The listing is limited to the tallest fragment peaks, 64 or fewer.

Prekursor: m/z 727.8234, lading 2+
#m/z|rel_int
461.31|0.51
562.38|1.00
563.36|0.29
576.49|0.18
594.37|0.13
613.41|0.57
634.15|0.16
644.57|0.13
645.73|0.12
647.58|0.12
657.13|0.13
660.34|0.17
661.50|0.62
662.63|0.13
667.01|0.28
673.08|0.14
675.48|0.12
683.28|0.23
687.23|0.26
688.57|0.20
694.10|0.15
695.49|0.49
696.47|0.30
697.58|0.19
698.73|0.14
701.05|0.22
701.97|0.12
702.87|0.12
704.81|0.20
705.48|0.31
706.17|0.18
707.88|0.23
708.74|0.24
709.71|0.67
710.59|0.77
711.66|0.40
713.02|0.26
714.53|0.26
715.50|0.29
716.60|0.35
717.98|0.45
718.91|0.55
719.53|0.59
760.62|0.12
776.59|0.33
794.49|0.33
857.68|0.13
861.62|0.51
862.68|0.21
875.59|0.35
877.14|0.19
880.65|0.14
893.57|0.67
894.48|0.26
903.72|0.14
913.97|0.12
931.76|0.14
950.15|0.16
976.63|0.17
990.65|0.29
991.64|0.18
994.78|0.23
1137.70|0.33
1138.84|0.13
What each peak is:
562.38 → y5
893.57 → b8
661.50 → y6
718.91 → p-H2O++
861.62 → y8
461.31 → y4
794.49 → b7
1137.70 → y10
705.48 → b6-H2O
715.50 → y7-NH3
563.36 → y5 13C
990.65 → y9
714.53 → y7-H2O
894.48 → b8 13C
862.68 → y8 13C
991.64 → y9 13C
576.49 → b5-H2O
976.63 → b9-H2O
634.15 → y11++
1138.84 → y10 13C
594.37 → b5
662.63 → y6 13C
Putative peptide: STEFEEAVTNGDR
How sure: 99%
Lower-ranked matches: -
Mods: none
Elemental formula: C59H91N17O26
Error: +0.1 ppm
Bond coverage: 7 of 12
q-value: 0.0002
Observed mass: 1453.632 Da
Order not shown by the fragments: S1-T2, E6-A7, N10-R13

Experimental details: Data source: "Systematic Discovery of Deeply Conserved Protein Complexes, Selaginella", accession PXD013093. The sample comes from Selaginella moellendorffii. The sample: run type: fraction series; material: green tissue; extract: native protein extract, size exclusion chromatography; fraction: SEC fraction 06. Cleaved with trypsin. Tandem mass spectra were obtained on Orbitrap Fusion Lumos. Fragment tolerance: 0.5 m/z.